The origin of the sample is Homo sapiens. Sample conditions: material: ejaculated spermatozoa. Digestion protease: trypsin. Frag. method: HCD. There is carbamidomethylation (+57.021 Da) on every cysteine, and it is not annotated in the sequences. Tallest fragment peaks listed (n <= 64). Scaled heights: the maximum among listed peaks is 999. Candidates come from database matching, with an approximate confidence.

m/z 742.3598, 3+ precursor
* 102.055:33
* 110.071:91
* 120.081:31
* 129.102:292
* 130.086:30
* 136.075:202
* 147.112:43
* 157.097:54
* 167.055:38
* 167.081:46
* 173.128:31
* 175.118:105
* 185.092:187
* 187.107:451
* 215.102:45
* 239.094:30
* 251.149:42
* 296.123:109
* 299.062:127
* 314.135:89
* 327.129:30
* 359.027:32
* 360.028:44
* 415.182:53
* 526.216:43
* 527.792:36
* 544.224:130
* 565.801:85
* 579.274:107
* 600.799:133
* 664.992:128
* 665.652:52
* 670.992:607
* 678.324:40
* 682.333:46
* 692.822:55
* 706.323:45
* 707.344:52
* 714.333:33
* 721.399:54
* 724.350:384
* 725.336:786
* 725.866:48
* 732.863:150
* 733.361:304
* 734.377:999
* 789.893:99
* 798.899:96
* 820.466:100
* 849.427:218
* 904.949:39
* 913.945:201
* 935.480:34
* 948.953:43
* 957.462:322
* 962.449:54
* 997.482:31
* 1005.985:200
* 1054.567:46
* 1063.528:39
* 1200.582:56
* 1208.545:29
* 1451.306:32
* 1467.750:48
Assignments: 175.118 y1 | 579.274 y5 | 935.480 y8 | 1063.528 y9 | 1200.582 y10 | 600.799 y10++ | 1467.750 y13 | 734.377 y13++ | 798.899 y14++ | 849.427 y15++ | 913.945 y16++ | 957.462 y17++ | 1005.985 y18++ | 670.992 y18+++ | 215.102 b2 | 725.866 y13-NH3++ | 789.893 y14-H2O++ | 904.949 y16-H2O++ | 948.953 y17-NH3++ | 997.482 y18-NH3++ | 187.107 a2 | 157.097 PS-CO internal | 167.081 PS-H2O internal | 185.092 PS internal | 251.149 IH internal | 296.123 PSE-H2O internal | 314.135 PSE internal | 415.182 PSET internal | 544.224 PSETE internal | 102.055 E immonium | 110.071 H immonium
Leading candidate: DVPSETEPGIHQEVKSETSR
Match probability: 99%
Other candidates: none found
Chemical formula: C92H149N27O37
Monoisotopic mass: 2224.0608 Da
Mass error: -1.4 ppm
Bonds covered: 11 of 19
Source protein: Sterile alpha motif domain-containing protein 15 (SAMD15, Q9P1V8)
Residues: 94-113
Protein's organism: Homo sapiens
Observed mass: 2224.058 Da
Residues whose order the peaks leave open: D1-V2, P8-I10, E13-K15, S16-S19